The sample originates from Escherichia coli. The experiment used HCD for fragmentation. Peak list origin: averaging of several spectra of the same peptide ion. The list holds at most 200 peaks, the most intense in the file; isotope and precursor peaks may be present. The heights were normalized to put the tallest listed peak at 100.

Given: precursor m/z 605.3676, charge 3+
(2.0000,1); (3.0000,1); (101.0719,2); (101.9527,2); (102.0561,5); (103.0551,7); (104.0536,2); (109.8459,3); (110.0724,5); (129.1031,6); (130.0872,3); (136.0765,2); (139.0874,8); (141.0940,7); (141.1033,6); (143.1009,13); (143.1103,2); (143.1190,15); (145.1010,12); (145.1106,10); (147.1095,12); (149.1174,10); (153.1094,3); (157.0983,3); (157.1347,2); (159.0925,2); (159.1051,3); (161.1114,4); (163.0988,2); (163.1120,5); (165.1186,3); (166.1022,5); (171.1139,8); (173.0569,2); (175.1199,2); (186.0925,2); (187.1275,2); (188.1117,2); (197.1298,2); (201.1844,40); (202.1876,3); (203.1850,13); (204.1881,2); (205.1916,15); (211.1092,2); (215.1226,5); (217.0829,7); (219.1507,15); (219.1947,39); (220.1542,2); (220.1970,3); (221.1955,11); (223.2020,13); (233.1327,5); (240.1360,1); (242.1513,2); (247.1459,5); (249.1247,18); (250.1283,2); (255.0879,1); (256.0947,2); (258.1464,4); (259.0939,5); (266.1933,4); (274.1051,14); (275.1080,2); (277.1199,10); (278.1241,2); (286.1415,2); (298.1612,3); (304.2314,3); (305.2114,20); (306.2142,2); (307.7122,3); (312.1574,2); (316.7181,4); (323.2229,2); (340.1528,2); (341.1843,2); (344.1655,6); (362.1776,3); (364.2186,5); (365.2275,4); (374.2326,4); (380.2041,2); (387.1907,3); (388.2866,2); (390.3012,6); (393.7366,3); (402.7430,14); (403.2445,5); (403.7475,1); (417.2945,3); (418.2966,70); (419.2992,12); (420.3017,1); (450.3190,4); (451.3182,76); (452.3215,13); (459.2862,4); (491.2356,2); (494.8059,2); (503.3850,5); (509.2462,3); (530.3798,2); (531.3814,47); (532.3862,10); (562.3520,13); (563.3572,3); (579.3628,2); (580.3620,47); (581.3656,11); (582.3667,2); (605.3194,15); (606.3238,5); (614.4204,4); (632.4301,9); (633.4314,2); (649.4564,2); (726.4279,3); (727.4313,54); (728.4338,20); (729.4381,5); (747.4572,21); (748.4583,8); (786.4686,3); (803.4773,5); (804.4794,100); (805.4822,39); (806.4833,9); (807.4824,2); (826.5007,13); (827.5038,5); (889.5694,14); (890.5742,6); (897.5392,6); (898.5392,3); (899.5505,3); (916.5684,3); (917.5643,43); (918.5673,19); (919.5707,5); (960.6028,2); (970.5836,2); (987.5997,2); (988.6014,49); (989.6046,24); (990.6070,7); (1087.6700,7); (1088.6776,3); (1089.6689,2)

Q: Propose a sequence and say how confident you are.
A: (+304.21)-LITDGLAVFEK(+304.21)
Assignment confidence: confident, 99%

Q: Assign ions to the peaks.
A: 451.32 [y1], 580.36 [y2], 727.43 [y3], 364.22 [y3++], 826.50 [y4], 897.54 [y5], 418.30 [b1], 531.38 [b2], 632.43 [b3], 747.46 [b4], 804.48 [b5], 917.56 [b6], 988.60 [b7], 1087.67 [b8], 562.35 [y2-H2O], 614.42 [b3-H2O], 786.47 [b5-H2O], 899.55 [b6-H2O], 970.58 [b7-H2O], 390.30 [a1], 503.39 [a2], 889.57 [a6], 960.60 [a7], 143.12 [int GL-CO], 171.11 [int GL], 173.06 [int DG], 217.08 [int TD], 219.15 [int VF-CO], 242.15 [int GLA], 247.15 [int VF], 249.12 [int FE-CO], 256.09 [int TDG-H2O], 274.11 [int TDG], 277.12 [int FE], 286.14 [int DGL], 387.19 [int ITDG], 102.06 [E immonium], 305.21 [intact tag], 220.15 [int VF-CO isotope], 250.13 [int FE-CO isotope], 275.11 [int TDG isotope], 278.12 [int FE isotope], 306.21 [intact tag isotope], 419.30 [b1 isotope], 420.30 [b1 2nd isotope], 452.32 [y1 isotope], 532.39 [b2 isotope], 563.36 [y2-H2O isotope], 581.37 [y2 isotope], 582.37 [y2 2nd isotope], 633.43 [b3 isotope], 728.43 [y3 isotope], 729.44 [y3 2nd isotope], 748.46 [b4 isotope], 805.48 [b5 isotope], 806.48 [b5 2nd isotope], 807.48 [b5 3rd isotope], 827.50 [y4 isotope], 890.57 [a6 isotope], 898.54 [y5 isotope], 918.57 [b6 isotope], 919.57 [b6 2nd isotope], 989.60 [b7 isotope], 990.61 [b7 2nd isotope], 1088.68 [b8 isotope], 1089.67 [b8 2nd isotope]

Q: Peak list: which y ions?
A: y1, y2, y3, y4 and y5.

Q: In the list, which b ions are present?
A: b1, b2, b3, b4, b5, b6, b7 and b8.